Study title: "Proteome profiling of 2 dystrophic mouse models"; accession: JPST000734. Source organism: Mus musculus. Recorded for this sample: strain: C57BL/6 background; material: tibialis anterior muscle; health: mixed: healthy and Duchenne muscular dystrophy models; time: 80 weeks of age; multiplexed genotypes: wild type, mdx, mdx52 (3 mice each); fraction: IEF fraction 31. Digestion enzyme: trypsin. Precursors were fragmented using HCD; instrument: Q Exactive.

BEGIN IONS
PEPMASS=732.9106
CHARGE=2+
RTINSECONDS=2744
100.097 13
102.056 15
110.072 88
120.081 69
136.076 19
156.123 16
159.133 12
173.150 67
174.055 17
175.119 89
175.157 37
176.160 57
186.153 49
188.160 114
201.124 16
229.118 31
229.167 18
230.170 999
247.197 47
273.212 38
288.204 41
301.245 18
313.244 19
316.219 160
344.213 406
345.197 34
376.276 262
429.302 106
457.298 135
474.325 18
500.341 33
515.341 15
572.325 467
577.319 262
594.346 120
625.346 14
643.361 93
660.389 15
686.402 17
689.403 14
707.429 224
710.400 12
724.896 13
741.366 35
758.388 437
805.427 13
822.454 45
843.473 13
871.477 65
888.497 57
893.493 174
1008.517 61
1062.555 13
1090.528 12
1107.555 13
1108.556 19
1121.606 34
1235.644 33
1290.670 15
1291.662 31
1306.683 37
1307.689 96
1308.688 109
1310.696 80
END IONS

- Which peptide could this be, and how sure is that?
  [TMT6plex]-NLDADIW[Dioxidation]K[TMT6plex] (90%)

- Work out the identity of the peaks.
  * 201.124 = internal-LD-CO
* 229.118 = internal-LD
* 230.170 = intact tag
* 316.219 = a1+
* 344.213 = b1+
* 376.276 = y1+
* 429.302 = a2+
* 457.298 = b2+
* 572.325 = b3+
* 577.319 = y2-NH3+
* 594.346 = y2+
* 625.346 = b4-H2O+
* 643.361 = b4+
* 707.429 = y3+
* 741.366 = b5-NH3+
* 758.388 = b5+
* 805.427 = y4-NH3+
* 822.454 = y4+
* 843.473 = a6+
* 871.477 = b6+
* 893.493 = y5+
* 1008.517 = y6+
* 1121.606 = y7+

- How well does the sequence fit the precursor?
  Taking 732.9086 as the calculated m/z, the error equals +2.8 ppm.